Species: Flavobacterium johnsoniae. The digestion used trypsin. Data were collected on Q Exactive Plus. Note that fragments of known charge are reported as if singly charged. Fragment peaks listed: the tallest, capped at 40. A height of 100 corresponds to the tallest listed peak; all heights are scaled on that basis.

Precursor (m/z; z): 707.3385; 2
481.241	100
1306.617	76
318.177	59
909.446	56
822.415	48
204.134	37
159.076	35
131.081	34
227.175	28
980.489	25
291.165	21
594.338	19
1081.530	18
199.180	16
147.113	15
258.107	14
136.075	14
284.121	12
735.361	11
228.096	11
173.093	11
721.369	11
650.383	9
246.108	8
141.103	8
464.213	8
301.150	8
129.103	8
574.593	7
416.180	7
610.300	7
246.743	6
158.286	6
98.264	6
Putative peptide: SASSTASTD[+57.0215]TTLSK
Confidence in the match: less likely, 35%
Other possibilities: SASSTASTDTTLSK[+57.0215] (less likely, 15%)
Positional isomers that this scan does not fully resolve.
Observed mass: 1412.662 Da
Interpreted peaks, taking the likeliest candidate: 147.113 y1, 721.369 y6, 822.415 y7, 909.446 y8, 980.489 y9, 1081.530 y10, 159.076 b2, 246.108 b3, 129.103 y1-H2O, 228.096 b3-H2O, 416.180 b5-H2O, 131.081 a2